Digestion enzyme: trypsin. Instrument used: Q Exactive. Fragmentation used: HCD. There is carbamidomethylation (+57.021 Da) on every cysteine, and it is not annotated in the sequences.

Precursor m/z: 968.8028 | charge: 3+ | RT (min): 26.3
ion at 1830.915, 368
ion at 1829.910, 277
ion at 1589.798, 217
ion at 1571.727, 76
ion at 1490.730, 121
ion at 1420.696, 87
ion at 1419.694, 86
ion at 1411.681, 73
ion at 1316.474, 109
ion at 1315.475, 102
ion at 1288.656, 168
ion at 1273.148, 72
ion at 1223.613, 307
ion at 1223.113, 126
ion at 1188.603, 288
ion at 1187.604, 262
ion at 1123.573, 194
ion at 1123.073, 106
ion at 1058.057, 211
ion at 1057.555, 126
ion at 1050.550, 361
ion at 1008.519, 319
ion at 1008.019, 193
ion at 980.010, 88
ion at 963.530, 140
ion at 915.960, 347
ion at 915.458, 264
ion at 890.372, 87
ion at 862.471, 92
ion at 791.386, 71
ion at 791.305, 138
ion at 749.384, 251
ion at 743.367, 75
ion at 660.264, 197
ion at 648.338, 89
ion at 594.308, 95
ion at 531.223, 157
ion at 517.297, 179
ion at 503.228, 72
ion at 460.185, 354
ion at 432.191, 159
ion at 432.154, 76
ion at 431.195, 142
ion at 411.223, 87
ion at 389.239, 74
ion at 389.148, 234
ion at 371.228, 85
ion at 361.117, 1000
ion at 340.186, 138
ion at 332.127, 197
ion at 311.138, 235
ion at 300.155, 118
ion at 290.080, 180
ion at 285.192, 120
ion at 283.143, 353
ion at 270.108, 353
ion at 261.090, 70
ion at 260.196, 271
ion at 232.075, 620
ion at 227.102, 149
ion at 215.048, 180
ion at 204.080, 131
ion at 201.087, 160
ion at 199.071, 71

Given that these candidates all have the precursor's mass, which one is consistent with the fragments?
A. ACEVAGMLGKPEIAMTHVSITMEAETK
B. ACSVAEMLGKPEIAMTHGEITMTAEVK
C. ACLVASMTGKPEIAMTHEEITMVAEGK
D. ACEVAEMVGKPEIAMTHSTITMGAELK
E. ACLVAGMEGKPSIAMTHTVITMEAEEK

D

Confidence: almost certain, 99%
Fragment ions: 201.087 AE internal, 204.080 a2, 227.102 PE internal, 232.075 b2, 260.196 y2, 261.090 EM internal, 285.192 VGK internal, 290.080 CE internal, 300.155 EVA internal, 332.127 AEM internal, 340.186 PEI internal, 361.117 b3, 371.228 y3-H2O, 389.148 CEV internal, 389.239 y3, 411.223 PEIA internal, 431.195 VAEM internal, 432.191 a4, 460.185 b4, 503.228 a5, 517.297 y5, 531.223 b5, 594.308 y11++, 648.338 y6, 660.264 b6, 749.384 y7, 791.305 b7, 862.471 y8, 890.372 b8, 915.458 y17++, 915.960 y17++ isotope, 1008.019 y19++, 1008.519 y19++ isotope, 1050.550 y10, 1057.555 y20++, 1058.057 y20++ isotope, 1123.073 y21++, 1123.573 y21++ isotope, 1187.604 y11, 1188.603 y11 isotope, 1223.113 y23++, 1223.613 y23++ isotope, 1288.656 y12, 1419.694 y13, 1420.696 y13 isotope, 1490.730 y14, 1829.910 y17, 1830.915 y17 isotope